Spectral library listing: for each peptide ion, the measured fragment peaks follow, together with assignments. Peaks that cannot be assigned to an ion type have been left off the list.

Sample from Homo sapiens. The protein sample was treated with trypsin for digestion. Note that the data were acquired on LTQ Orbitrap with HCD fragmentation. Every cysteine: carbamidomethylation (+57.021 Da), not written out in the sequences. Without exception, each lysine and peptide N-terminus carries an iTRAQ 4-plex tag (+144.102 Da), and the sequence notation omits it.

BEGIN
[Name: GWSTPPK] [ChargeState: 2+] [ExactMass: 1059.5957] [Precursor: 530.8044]
  Ion m/z Intensity       ion
  145.108        25 whole tag
  174.136         8        a1
  202.131        14        b1
  291.215       100        y1
  360.215         8        a2
  370.257         5    y2-H2O
  388.209        13        b2
  388.268        52        y2
  447.245         4        a3
  457.232        17    b3-H2O
  467.309         6    y3-H2O
  475.243         4        b3
  485.320        88        y3
  522.292         4 precursor-NH3++
  558.279         7    b4-H2O
  576.291         5        b4
  586.370         9        y4
  673.402        10        y5
END
Confidence: secure

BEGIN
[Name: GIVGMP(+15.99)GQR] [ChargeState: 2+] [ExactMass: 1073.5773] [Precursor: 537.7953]
  Ion m/z Intensity       ion
  145.109        43 whole tag
  158.092         8    y1-NH3
  174.136        46        a1
  175.119        10        y1
  202.131        79        b1
  287.220        35        a2
  299.135        10 P(+15.99)GQ internal
  315.215        41        b2
  386.289        24        a3
  414.283        35        b3
  456.220        40    y4-NH3
  471.305        46        b4
  473.247        59        y4
  574.350         9        a5
  602.346        14        b5
  604.287        13        y5
  661.309       100        y6
  760.378        50        y7
  873.458        10        y8
END
Confidence: secure

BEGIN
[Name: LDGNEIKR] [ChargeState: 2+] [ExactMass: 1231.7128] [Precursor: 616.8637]
  Ion m/z Intensity       ion
  112.087         6 Imm-R-NH3
  145.108        15 whole tag
  158.092         7    y1-NH3
  175.119        12        y1
  230.197         4        a1
  258.194         4        b1
  373.221        36        b2
  402.246         6      y5++
  422.243         5  y6-NH3++
  422.745         5 y6-NH3++ isotope
  430.757       100      y6++
  447.316         8        y2
  488.271        10      y7++
  529.807         6      b7++
  544.285         9        b4
  560.400        17        y3
  607.861        26 precursor-H2O++
  673.325        16        b5
  689.443         6        y4
  786.411         3        b6
  843.477         4    y6-NH3
  860.508        32        y6
  975.531         7        y7
END
Confidence: secure